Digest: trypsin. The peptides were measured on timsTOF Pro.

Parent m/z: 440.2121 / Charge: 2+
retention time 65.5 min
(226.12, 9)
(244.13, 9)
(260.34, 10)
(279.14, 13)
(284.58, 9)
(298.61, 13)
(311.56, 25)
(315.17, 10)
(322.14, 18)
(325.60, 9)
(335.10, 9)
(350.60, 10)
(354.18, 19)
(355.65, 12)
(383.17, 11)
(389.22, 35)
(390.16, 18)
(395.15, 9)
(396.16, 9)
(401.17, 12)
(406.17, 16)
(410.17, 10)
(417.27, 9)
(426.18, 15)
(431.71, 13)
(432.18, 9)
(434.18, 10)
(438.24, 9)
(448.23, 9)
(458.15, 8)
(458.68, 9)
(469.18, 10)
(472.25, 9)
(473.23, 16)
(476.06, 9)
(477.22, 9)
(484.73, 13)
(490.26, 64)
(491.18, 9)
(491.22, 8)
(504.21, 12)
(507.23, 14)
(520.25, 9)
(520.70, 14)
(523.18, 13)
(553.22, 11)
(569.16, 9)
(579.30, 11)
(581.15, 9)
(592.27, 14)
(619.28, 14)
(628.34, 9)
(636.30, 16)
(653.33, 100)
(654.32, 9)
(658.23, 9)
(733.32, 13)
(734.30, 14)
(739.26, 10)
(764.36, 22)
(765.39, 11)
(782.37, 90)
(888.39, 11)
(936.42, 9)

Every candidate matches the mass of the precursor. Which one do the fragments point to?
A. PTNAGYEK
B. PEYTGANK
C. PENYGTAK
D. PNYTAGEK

B: PEYTGANK.

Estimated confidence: 99%
Matched peaks:
| m/z | ion |
|---|---|
| 389.22 | y(4) |
| 490.26 | y(5) |
| 653.33 | y(6) |
| 782.37 | y(7) |
| 491.22 | b(4) |
| 619.28 | b(6) |
| 733.32 | b(7) |
| 244.13 | y(2)-NH3 |
| 315.17 | y(3)-NH3 |
| 472.25 | y(5)-H2O |
| 473.23 | y(5)-NH3 |
| 636.30 | y(6)-NH3 |
| 764.36 | y(7)-H2O |
| 383.17 | y(7)-NH3²⁺ |